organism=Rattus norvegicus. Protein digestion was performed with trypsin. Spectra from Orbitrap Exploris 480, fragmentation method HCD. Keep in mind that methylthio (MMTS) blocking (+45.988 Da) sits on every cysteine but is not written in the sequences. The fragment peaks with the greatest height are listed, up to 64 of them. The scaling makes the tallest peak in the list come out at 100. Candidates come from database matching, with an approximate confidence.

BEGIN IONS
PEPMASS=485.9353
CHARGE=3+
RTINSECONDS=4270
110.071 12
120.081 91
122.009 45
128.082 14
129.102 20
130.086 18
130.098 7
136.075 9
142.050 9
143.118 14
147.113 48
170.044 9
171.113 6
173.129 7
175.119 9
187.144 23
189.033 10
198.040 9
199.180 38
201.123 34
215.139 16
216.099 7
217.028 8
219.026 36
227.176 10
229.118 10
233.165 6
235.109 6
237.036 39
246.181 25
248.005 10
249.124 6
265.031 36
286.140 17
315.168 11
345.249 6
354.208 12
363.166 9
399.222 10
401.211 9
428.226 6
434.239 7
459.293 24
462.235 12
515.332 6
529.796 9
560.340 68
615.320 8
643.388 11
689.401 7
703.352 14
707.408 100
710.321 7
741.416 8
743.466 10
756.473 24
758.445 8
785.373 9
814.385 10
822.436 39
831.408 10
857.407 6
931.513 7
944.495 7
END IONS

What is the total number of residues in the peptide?
Residue count: 13.

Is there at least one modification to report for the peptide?
No, nothing to report.

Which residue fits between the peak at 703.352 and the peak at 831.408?
The peaks are 128.056 apart, matching glutamine (Q) with residue mass 128.059.

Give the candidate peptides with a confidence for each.
IIGDLLQFQGSHK
ID confidence: 99%

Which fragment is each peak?
* 110.071 = imm H
* 120.081 = imm F
* 129.102 = y(1)-H2O
* 130.086 = y(1)-NH3
* 147.113 = y(1)
* 199.180 = a(2)
* 227.176 = b(2)
* 286.140 = int. IGD
* 399.222 = b(4)
* 428.226 = y(4)
* 615.320 = y(11)²⁺
* 703.352 = y(6)
* 814.385 = y(7)-NH3
* 831.408 = y(7)
* 944.495 = y(8)

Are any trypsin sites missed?
There are none.

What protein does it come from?
Proteasome activator complex subunit 4 (Psme4, A0A0G2KAX0), residues 918 to 930.